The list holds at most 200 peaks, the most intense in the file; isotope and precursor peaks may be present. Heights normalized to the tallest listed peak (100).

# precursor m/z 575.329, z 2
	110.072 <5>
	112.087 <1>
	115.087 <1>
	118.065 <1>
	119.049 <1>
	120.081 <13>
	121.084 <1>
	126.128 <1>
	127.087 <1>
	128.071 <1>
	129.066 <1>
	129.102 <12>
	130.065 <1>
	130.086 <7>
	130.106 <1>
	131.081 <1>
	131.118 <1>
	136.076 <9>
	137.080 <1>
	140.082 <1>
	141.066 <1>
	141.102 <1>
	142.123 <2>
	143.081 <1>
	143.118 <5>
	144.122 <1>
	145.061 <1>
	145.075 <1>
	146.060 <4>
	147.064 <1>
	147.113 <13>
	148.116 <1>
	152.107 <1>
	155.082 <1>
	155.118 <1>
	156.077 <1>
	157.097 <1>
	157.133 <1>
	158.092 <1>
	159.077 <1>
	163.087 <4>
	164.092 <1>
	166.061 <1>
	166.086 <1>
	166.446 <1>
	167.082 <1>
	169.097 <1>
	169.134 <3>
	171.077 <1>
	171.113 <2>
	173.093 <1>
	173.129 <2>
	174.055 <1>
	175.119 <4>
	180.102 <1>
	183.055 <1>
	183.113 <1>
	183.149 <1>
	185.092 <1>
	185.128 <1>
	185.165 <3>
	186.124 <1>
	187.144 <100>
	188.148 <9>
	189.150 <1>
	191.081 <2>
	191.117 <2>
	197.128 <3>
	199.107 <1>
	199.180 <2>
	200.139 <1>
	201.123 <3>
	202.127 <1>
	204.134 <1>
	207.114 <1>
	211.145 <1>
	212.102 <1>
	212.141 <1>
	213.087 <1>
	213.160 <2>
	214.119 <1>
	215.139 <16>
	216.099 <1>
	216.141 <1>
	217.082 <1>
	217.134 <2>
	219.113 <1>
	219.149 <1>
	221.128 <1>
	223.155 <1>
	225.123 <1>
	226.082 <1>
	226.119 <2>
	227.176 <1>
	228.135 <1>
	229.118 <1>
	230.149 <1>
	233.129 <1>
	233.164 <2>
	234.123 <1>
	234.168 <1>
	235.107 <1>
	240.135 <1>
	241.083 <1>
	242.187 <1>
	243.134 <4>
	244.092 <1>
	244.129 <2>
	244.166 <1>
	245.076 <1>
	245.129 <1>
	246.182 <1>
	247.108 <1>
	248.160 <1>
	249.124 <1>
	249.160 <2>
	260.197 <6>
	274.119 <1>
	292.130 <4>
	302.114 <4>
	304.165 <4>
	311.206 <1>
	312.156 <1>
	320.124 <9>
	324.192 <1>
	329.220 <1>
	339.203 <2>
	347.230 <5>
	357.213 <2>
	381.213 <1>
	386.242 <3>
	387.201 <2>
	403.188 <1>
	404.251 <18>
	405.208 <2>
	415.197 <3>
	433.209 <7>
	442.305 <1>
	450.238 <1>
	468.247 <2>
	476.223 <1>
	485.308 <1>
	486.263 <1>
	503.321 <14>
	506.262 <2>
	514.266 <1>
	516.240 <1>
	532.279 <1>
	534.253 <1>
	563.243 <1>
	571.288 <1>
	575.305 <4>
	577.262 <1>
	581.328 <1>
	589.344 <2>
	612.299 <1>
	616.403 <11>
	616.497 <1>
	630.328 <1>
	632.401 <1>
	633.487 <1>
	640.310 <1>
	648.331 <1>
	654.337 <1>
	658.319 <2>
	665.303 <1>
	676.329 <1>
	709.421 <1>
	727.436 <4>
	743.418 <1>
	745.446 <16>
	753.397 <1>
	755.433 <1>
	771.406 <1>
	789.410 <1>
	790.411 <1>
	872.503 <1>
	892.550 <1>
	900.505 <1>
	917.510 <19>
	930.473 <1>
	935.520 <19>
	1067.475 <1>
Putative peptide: TLW[Trp->Kynurenin]EIVGSLK
P(correct): 0.90
Modifications: oxidation to kynurenine on W3
Chemical formula: C53H88N12O16
Theoretical neutral mass: 1148.6441 Da
Bonds covered: 8 of 9
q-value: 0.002
Precursor neutral mass: 1148.643 Da
Residues whose order the peaks leave open: T1-L2
Annotation: 147.11 y(1), 260.20 y(2), 347.23 y(3), 404.25 y(4), 503.32 y(5), 616.40 y(6), 745.45 y(7), 935.52 y(8), 215.14 b(2), 534.25 b(4), 129.10 y(1)-18, 130.09 y(1)-17, 242.19 y(2)-18, 329.22 y(3)-18, 386.24 y(4)-18, 485.31 y(5)-18, 727.44 y(7)-18, 917.51 y(8)-18, 197.13 b(2)-18, 387.20 b(3)-18, 516.24 b(4)-18, 187.14 a(2), 506.26 a(4), 145.06 int. GS, 157.10 int. VG, 173.13 int. SL-28, 183.11 int. SL-18, 185.17 int. IV-28, 201.12 int. SL, 213.16 int. IV, 225.12 int. EI-18, 226.12 int. VGS-18, 243.13 int. EI, 244.13 int. VGS, 292.13 int. W[Trp->Kynurenin]E-28, 302.11 int. W[Trp->Kynurenin]E-18, 304.17 int. LW[Trp->Kynurenin], 320.12 int. W[Trp->Kynurenin]E, 357.21 int. IVGS, 415.20 int. LW[Trp->Kynurenin]E-18, 433.21 int. LW[Trp->Kynurenin]E, 532.28 int. W[Trp->Kynurenin]EIV, 130.11 y(1)-18 13C, 148.12 y(1) 13C, 188.15 a(2) 13C, 189.15 a(2) 13C2, 202.13 int. SL 13C, 216.14 b(2) 13C

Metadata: Species listed for the study: Spodoptera frugiperda and Trichoplusia ni. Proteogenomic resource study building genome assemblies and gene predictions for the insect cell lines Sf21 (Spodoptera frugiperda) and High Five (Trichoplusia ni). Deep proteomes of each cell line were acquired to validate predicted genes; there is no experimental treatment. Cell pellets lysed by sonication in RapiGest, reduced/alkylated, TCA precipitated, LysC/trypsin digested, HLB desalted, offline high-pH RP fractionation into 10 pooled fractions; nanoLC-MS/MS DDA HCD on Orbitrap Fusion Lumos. Sample details: strain: Sf21; material: cells; extract: tryptic peptides, high pH reversed-phase prefractionated; method: MaxQuant Andromeda peak list, HCD FTMS. Protease: trypsin. Fragments with a clear isotope pattern were recalculated as singly charged ions.